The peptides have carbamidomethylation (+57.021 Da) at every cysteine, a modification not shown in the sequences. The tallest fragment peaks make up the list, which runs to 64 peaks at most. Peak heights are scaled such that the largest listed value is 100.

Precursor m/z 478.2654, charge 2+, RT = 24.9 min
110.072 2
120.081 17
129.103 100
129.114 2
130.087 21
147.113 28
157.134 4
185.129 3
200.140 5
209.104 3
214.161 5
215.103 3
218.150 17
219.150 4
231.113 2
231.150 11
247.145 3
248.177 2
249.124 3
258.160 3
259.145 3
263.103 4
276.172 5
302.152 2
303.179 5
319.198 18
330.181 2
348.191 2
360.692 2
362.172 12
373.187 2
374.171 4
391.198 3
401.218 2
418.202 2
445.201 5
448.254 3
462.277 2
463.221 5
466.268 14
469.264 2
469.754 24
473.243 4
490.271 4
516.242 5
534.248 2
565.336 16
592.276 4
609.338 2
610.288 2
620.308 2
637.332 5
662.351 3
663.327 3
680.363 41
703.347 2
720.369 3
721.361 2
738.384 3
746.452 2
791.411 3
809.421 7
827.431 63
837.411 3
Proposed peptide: KFDVFTAK
Estimated confidence: firm, 99%
Other possibilities: n/a
Formula: C46H70N10O12
Calculated monoisotopic mass: 954.5175 Da
Cleavages seen: 7 of 7
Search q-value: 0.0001
Precursor neutral mass: 954.516 Da
Matched peaks: y1 = 147.11; y2 = 218.15; y3 = 319.20; y4 = 466.27; y5 = 565.34; y6 = 680.36; y7 = 827.43; b2 = 276.17; b3 = 391.20; b4 = 490.27; b5 = 637.33; b6 = 738.38; b7 = 809.42; y1-H2O = 129.10; y1-NH3 = 130.09; y2-H2O = 200.14; y4-H2O = 448.25; y6-H2O = 662.35; b2-H2O = 258.16; b2-NH3 = 259.15; b3-H2O = 373.19; b3-NH3 = 374.17; b4-NH3 = 473.24; b5-NH3 = 620.31; b6-H2O = 720.37; b6-NH3 = 721.36; b6-H2O++ = 360.69; b7-H2O = 791.41; a2 = 248.18; a5 = 609.34; parent-H2O++ = 469.26; parent-NH3++ = 469.75; internal-DV = 215.10; internal-VF-CO = 219.15; internal-FT-H2O = 231.11; internal-VF = 247.15; internal-FT = 249.12; internal-FD = 263.10; internal-VFT-H2O = 330.18; internal-VFT = 348.19; internal-FDV = 362.17; internal-DVFT = 463.22; F immonium = 120.08

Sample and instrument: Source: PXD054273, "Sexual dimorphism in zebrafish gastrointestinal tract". The sample under study is from Danio rerio. Experimental condition: material: gastrointestinal tract. The sample was digested using trypsin. Run on Q Exactive HF, fragmented with HCD.